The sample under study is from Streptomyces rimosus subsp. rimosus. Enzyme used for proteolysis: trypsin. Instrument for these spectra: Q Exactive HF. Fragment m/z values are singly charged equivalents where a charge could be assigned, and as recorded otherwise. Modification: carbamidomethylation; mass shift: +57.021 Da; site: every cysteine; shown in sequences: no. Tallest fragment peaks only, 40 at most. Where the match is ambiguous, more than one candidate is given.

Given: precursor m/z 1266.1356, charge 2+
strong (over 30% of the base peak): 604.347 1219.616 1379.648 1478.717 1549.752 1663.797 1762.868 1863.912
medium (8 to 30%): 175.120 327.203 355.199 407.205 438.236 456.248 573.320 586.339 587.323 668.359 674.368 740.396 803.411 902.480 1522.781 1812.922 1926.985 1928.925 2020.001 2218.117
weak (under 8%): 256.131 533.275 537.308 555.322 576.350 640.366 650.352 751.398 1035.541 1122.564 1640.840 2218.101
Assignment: ELAPTGVTVNAVCPGYVETPMAVR
Conf.: high
Mods: only the fixed ones
Formula: C110H179N29O35S2
Calculated monoisotopic mass: 2530.2560 Da
Error: +0.3 ppm
Explained intensity: 75%
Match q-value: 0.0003
Precursor neutral mass: 2530.257 Da
Order not fixed by the main ion series: E1-A3, P4-T5, G6-V7, G15-Y16, P20-V23
Fragment assignments: y1 175.120, int. PTG 256.131, int. PTGV 355.199, int. PTGVT 456.248, y5 573.320, a7 640.366, b7-H2O 650.352, b7 668.359, y6 674.368, b8-H2O 751.398, y7 803.411, y8 902.480, b11-H2O 1035.541, y10 1122.564, y11 1219.616, y12 1379.648, y13 1478.717, y14 1549.752, y15 1663.797, y16 1762.868, y17 1863.912, y19 2020.001, y21 2218.101